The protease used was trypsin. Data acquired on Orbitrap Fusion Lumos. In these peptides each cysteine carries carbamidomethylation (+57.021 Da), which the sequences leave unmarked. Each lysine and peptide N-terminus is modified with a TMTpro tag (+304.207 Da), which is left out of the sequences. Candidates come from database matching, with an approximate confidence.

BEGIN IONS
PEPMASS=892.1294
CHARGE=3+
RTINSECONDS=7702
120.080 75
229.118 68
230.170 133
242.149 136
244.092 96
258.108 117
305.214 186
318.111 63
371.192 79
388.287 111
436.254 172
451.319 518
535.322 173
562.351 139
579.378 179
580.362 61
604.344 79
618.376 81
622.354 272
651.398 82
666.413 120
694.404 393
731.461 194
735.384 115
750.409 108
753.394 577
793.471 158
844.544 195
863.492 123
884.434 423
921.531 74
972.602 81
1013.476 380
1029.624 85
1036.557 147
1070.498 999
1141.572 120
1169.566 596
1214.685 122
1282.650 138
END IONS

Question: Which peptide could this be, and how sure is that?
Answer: MVSMMEGVIQEVDQVDQK
Est. probability: 99%
Also possible: none

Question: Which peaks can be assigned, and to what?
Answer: 229.118 -> internal EV; 242.149 -> internal IQ; 244.092 -> internal DQ; 258.108 -> internal QE; 305.214 -> whole tag; 318.111 -> internal MEG; 371.192 -> internal IQE; 436.254 -> b1; 451.319 -> y1; 535.322 -> b2; 562.351 -> y2-NH3; 579.378 -> y2; 604.344 -> b3-H2O; 622.354 -> b3; 694.404 -> y3; 735.384 -> b4-H2O; 753.394 -> b4; 793.471 -> y4; 884.434 -> b5; 921.531 -> y5; 1013.476 -> b6; 1036.557 -> y6; 1070.498 -> b7; 1141.572 -> a8; 1169.566 -> b8; 1282.650 -> b9
Probably mixed in: LEALLQGGEVEEVILQAEK [z=3] - 580.362 -> y2; 618.376 -> b3; 651.398 -> y3; 731.461 -> b4; 844.544 -> b5; 972.602 -> b6; 1029.624 -> b7